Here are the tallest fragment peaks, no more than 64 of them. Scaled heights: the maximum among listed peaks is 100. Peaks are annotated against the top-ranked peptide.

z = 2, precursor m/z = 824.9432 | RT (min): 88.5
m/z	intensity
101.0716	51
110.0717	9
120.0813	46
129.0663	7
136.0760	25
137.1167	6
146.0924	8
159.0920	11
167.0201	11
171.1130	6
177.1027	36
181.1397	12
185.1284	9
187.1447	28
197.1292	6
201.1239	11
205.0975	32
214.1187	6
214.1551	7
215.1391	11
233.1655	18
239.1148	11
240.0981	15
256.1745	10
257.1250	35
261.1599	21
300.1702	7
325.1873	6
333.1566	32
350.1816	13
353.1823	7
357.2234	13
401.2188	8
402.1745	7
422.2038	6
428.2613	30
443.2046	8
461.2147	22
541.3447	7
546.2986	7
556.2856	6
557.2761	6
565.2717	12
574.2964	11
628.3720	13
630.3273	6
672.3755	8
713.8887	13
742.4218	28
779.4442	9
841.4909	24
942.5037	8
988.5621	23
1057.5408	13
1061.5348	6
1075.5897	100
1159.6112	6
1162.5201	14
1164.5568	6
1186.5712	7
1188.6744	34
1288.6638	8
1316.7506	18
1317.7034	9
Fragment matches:
y2: 256.1745
y3: 357.2234
y4: 428.2613
y5: 541.3447
y6: 628.3720
y7: 742.4218
y8: 841.4909
y9: 988.5621
y10: 1075.5897
y11: 1188.6744
b2: 205.0975
b3: 333.1566
b4: 461.2147
b5: 574.2964
y1-H2O: 137.1167
y13-H2O^2: 713.8887
b4-H2O: 443.2046
b5-H2O: 556.2856
b5-NH3: 557.2761
a2: 177.1027
int(IA): 185.1284
int(IS): 201.1239
int(VN): 214.1187
int(QQ): 257.1250
Imm-Q: 101.0716
Imm-F: 120.0813
Putative peptide: GFQQISFVNSIATTK(+8) - near certain, 99%
Modifications: a heavy SILAC label on K15; Calculated mass: 1647.8712 Da; Mass error: +0.4 ppm; Share of listed intensity explained: 61%; Protein: DNA topoisomerase 2-beta (TOP2B, Q02880); Organism: Homo sapiens; Residues the ladder does not order: G1-F2, T14-K15

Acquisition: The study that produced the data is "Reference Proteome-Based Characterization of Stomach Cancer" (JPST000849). Origin (species): Homo sapiens. Experimental condition: strain: SNU-1; material: cells; health: stomach cancer; fraction: fraction 7. The proteins were cleaved with trypsin. Acquisition details: instrument Q Exactive, fragmentation HCD.